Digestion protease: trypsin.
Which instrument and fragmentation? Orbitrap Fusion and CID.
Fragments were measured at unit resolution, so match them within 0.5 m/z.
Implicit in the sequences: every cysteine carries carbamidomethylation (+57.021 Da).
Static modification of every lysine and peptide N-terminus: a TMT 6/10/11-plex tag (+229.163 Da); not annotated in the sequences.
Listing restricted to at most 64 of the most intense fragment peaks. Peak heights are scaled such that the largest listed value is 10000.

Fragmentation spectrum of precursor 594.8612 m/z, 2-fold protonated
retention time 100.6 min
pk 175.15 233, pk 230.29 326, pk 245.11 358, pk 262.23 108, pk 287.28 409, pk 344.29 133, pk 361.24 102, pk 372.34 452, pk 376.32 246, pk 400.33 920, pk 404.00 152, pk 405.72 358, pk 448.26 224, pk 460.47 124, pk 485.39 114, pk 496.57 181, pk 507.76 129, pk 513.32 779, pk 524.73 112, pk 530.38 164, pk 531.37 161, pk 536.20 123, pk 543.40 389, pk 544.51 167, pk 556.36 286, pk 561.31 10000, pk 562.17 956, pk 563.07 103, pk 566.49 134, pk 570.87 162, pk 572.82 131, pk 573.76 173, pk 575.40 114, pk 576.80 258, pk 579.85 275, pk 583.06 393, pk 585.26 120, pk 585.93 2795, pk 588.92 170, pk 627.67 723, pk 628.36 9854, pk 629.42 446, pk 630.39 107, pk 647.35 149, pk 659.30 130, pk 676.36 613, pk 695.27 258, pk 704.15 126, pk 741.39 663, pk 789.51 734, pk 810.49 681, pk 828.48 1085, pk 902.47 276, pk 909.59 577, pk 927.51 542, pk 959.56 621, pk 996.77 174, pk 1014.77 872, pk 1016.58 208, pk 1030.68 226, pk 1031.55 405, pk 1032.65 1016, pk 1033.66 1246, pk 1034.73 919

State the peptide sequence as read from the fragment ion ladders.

The neutral mass of the precursor (m/z 594.8612, 2+) is 1187.708 Da.

In the y series, reading runs from the C-terminus and begins at water plus a proton (19.018):
y1 175.15: +156.13 = R
y(n) 361.24: +186.09 = a gap that may be W, or A + D, or E + G, or S + V (this step gives no order)
y(n) 448.26: +87.02 = S
y(n) 561.31: +113.05 = L/I
y(n) 676.36: +115.05 = D
y(n) 789.51: +113.15 = L/I
y(n) 902.47: +112.96 = L/I
Remaining mass between the last y ion and MH+: 286.25 = G with the terminal +229.16

b series, reading in from the N-terminus, initial value a proton (1.007):
b1 287.28: +286.27 = G with the terminal +229.16
b2 400.33: +113.05 = L/I
b3 513.32: +112.99 = L/I
b4 628.36: +115.04 = D
b5 741.39: +113.03 = L/I
b6 828.48: +87.09 = S
b7 927.51: +99.03 = V
b8 1014.77: +87.26 = S
Remaining mass between the last b ion and MH+ - H2O: 155.93 = R

The spectrum matches GLIDLSVSR, whose calculated mass is 1187.708 Da. Note that the steps do not separate L from I.

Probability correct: 0.99
What each peak is: y5 (561.31); b4 (628.36); p-H2O^2 (585.93); b6 (828.48); y5 13C (562.17); b2 (400.33); b8 (1014.77); b3 (513.32); y7 (789.51); b6-H2O (810.49); b5 (741.39); y6 (676.36); b7-H2O (909.59); b7 (927.51); a2 (372.34); b4 13C (629.42); b1 (287.28); y5-H2O (543.40); y2-NH3 (245.11); y8 (902.47); y1 (175.15); y4 (448.26); y5-H2O 13C (544.51); y3 (361.24)